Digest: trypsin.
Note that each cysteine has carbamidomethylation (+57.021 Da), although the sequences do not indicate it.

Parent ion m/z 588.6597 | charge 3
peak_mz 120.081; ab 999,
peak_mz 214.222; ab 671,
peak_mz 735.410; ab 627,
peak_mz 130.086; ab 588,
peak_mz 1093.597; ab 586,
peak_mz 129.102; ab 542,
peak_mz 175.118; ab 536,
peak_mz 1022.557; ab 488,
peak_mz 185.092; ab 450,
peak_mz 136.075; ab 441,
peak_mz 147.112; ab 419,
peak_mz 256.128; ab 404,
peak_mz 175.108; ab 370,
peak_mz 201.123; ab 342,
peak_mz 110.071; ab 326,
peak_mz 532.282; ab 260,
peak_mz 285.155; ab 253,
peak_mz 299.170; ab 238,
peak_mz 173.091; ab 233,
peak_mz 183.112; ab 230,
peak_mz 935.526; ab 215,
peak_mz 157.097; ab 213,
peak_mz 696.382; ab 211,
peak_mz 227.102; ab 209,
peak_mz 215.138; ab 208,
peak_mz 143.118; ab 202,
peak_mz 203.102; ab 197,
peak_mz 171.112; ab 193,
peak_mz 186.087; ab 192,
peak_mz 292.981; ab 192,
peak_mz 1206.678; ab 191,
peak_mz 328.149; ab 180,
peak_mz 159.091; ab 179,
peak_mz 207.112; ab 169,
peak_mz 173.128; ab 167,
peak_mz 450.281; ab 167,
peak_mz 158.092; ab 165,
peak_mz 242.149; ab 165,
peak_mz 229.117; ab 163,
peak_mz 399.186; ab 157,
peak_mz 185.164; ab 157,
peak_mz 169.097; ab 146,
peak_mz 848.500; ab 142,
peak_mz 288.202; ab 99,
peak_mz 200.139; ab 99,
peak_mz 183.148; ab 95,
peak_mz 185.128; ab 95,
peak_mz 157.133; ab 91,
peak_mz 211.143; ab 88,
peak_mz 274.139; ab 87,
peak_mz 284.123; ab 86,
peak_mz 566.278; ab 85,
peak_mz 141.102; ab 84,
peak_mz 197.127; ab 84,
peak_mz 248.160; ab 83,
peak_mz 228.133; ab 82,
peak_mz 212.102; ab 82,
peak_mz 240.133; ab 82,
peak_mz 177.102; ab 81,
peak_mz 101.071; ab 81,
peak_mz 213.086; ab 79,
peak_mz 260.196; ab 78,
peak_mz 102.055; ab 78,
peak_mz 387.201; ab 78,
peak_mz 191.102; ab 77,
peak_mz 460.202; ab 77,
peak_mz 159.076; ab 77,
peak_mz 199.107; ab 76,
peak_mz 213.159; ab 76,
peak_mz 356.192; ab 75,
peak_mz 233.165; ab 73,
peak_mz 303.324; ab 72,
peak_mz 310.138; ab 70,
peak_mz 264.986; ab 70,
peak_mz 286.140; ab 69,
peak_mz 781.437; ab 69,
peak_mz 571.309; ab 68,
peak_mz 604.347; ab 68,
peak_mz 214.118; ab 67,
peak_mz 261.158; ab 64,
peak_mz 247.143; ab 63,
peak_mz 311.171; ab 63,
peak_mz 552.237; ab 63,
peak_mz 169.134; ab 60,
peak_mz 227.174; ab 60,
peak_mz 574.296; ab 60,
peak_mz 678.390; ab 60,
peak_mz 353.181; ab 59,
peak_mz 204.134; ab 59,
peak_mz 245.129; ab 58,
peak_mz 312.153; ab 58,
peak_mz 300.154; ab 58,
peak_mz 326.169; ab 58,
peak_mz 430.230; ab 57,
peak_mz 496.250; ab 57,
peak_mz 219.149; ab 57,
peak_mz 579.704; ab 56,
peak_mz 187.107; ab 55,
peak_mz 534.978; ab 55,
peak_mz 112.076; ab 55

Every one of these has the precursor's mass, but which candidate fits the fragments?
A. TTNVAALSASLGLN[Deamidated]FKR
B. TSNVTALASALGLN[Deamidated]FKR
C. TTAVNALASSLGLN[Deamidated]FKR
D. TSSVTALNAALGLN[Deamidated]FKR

TTAVNALASSLGLN[Deamidated]FKR (C). Looking at matched b and y ions, we get 10 for A, 5 for B, 13 for C and 5 for D.

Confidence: secure
Matched peaks:
immonium F	120.081
y1-NH3	158.092
a2	175.108
y1	175.118
b2-H2O	185.092
b2	203.102
b3-H2O	256.128
b3	274.139
internal-AVN	285.155
internal-GLN[Deamidated]	286.140
internal-NAL	299.170
internal-AVNA	356.192
y3	450.281
y5	678.390
y13++	696.382
y6	735.410
y15++	781.437
y7	848.500
y8	935.526
y9	1022.557
y10	1093.597
y11	1206.678